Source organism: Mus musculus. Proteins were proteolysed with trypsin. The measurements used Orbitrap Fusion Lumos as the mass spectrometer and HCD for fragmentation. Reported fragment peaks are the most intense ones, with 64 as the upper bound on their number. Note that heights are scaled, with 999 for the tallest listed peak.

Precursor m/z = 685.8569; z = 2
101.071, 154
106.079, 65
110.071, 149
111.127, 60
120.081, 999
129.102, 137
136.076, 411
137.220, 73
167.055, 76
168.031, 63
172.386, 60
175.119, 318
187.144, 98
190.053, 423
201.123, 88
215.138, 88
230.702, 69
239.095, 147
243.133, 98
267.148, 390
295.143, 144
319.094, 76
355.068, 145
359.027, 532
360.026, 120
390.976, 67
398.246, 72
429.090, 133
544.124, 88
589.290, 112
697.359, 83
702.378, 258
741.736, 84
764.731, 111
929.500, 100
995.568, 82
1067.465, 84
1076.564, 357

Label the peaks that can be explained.
175.119 [y1]; 589.290 [y5]; 702.378 [y6]; 929.500 [y8]; 1076.564 [y9]; 295.143 [b2]; 267.148 [a2]; 215.138 [internal LE-CO]; 243.133 [internal LE]; 120.081 [immonium F]

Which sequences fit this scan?
FFFNLLEGEVR
Estimated confidence: 99%